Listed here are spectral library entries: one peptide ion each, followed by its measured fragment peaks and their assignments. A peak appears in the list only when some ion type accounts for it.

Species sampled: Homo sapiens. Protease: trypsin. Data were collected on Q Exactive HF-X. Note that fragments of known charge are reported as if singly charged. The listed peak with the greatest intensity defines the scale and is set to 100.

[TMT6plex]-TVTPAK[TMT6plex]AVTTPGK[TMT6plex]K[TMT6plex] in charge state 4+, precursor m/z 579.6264
BEGIN PEAKS
230.170 (16.0) cleaved tag
303.223 (1.4) a1
331.218 (4.4) b1
376.276 (2.6) y1
430.287 (3.5) b2
531.334 (5.1) b3
887.609 (12.4) y4
988.658 (2.6) y5
1056.683 (4.2) b6
1089.705 (4.8) y6
1226.789 (3.2) b8
1327.835 (2.1) b9
1428.887 (1.9) b10
1617.068 (1.7) y9
1785.161 (9.6) y11
1886.205 (4.8) y12
1985.276 (2.5) y13
2315.486 (100.0) p
END PEAKS
Estimated confidence: firm